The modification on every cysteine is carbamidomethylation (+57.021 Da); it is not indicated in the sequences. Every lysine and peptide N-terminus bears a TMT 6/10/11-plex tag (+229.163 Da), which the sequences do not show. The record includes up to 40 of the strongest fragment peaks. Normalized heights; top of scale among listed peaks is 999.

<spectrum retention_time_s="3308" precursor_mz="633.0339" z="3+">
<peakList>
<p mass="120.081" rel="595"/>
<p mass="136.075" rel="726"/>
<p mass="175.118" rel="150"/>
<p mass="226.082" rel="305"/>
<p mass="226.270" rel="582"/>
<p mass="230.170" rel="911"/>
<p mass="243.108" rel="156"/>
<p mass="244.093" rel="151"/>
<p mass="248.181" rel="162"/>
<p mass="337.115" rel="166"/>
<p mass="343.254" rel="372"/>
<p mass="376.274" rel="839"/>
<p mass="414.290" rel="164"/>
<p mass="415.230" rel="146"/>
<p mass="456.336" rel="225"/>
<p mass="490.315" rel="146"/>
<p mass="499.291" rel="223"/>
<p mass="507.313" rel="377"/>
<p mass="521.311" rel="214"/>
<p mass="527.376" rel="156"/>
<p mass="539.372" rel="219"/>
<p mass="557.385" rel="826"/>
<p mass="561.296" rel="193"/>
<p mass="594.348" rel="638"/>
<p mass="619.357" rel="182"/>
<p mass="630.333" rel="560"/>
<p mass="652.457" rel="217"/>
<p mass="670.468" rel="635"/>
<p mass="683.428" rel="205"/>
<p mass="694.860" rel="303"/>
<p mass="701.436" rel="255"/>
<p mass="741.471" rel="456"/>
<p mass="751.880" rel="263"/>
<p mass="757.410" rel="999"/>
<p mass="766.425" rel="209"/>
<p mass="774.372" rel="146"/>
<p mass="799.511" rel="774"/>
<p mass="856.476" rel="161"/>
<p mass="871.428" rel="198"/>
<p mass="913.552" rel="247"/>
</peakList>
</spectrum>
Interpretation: ILTLENQVYSMK
Est. probability: 99%
Mods: only the fixed ones | Chemical formula: C80[13C]8H147N17[15N]2O24S | Calculated mass: 1896.0796 Da | Mass error: +0.1 ppm | Explained intensity: 61% | From protein: Golgin subfamily A member 4 (GOLGA4, Q13439) | Residues: 1587-1598 | Precursor neutral mass: 1896.080 Da
Ion assignments: 376.274 y1, 507.313 y2, 594.348 y3, 757.410 y4, 856.476 y5, 343.254 b1, 456.336 b2, 557.385 b3, 670.468 b4, 799.511 b5, 913.552 b6, 539.372 b3-H2O, 652.457 b4-H2O, 226.082 internal EN-H2O, 243.108 internal NQ, 244.093 internal EN, 136.075 imm. Y, 230.170 whole tag

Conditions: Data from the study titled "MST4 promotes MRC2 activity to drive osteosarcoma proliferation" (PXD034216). The sample originates from Homo sapiens. Sample details: strain: SaOS-2; material: osteosarcoma cells; tmt mix: MST4 overexpression and empty vector control, three replicates each. The proteins underwent trypsin digestion. Fragmentation: HCD; instrument: Orbitrap Fusion.